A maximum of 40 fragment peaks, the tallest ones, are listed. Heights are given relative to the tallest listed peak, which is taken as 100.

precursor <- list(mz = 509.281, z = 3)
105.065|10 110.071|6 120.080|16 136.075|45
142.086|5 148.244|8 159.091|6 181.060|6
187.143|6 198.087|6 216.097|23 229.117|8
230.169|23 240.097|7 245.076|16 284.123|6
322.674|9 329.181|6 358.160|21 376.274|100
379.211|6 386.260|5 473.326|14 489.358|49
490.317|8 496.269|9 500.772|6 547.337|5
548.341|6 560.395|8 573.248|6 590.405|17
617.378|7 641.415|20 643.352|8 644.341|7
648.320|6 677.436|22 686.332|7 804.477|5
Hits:
  SQIDELYSTIK(+229.16) [0.99]
Calculated monoisotopic mass: 1524.8238 Da; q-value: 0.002; Protein: Long-chain-fatty-acid--CoA ligase (ACSL1, A0ABI7X0R7); Organism: Felis catus; Order not shown by the fragments: S1-Q2, D4-E5
Peak labels: y1 376.27 | y2 489.36 | Imm-Y 136.08 | b2 216.10 | whole tag 230.17 | y4 677.44 | internal-IDE 358.16 | y3 590.41 | internal-DE 245.08 | internal-ID 229.12 | b6 686.33 | b5 573.25 | b3 329.18 | b2-H2O 198.09

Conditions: Derived from Felis catus. Sample details: material: kidney cortex. Protease used: trypsin. Source instrument: Orbitrap Fusion Lumos.